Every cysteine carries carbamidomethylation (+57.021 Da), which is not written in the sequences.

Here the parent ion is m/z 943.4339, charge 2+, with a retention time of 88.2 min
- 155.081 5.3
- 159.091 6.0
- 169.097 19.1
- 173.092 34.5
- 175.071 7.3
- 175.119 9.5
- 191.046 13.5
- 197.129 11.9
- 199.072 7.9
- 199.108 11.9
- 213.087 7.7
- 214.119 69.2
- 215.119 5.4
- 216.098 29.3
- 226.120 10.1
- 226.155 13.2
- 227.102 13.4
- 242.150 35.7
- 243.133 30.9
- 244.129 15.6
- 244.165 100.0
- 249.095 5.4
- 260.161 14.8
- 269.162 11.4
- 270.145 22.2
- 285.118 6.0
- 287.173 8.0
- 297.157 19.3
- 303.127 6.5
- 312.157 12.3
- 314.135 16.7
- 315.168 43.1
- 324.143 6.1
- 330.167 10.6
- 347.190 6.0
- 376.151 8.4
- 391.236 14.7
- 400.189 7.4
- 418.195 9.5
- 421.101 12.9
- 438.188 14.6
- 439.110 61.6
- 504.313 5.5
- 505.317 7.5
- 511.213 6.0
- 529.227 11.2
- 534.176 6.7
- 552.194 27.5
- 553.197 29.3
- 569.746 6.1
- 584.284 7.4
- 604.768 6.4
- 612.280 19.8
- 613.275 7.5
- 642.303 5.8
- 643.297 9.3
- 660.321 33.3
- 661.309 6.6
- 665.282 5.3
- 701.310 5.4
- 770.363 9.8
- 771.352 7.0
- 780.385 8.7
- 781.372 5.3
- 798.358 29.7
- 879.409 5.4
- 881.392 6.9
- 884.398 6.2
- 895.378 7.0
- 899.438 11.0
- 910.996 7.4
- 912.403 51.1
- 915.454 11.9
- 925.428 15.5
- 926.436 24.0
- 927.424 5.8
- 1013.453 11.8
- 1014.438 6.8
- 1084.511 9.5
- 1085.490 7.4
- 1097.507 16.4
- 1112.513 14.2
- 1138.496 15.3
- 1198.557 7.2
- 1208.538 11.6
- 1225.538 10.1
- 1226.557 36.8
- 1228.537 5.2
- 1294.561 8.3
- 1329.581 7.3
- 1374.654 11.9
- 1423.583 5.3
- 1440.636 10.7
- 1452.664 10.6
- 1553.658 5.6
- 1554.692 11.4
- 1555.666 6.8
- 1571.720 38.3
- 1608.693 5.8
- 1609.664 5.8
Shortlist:
1. AAATPDYVHWNPESSQI (prob. 90%)
Modified residues: none; Formula: C84H120N22O28; Mass error: -5.8 ppm; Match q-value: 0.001; Source protein: Tubulin gamma chain (A0A8R2AKW3); Precursor neutral mass: 1884.853 Da; Order taken from the database: P5-V8, P12-E13, Q16-I17
Marked peaks: 159.091 (imm. W), 214.119 (b(3)), 226.120 (int(AAT-H2O)), 242.150 (y(2)-H2O), 243.133 (y(2)-NH3), 244.129 (int(AAT)), 260.161 (y(2)), 270.145 (int(ATP)), 287.173 (a(4)), 297.157 (b(4)-H2O), 314.135 (int(TPD)), 315.168 (b(4)), 330.167 (y(3)-NH3), 347.190 (y(3)), 376.151 (int(PDY)), 438.188 (int(HWN)), 529.227 (int(PESSQ)), 612.280 (int(PDYVH)), 642.303 (y(6)-H2O), 643.297 (y(6)-NH3), 660.321 (y(6)), 798.358 (int(PDYVHW)), 926.436 (b(9)), 1097.507 (y(9)), 1112.513 (b(10)), 1208.538 (b(11)-H2O), 1226.557 (b(11)), 1452.664 (b(13)), 1554.692 (y(13)-NH3), 1571.720 (y(13)), 1608.693 (b(15)-H2O)

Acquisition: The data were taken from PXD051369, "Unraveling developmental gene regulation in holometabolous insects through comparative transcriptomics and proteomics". The biological material was derived from Bombyx mori. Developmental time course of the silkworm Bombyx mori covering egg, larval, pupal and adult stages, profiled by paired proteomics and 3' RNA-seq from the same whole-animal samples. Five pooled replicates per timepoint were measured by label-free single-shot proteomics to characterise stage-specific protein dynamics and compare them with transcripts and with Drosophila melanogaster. Conditions of this sample: material: whole animal; time: egg, freshly laid (white); stage: egg. Cleavage enzyme: trypsin. Recorded with HCD fragmentation (instrument: Orbitrap Exploris 480).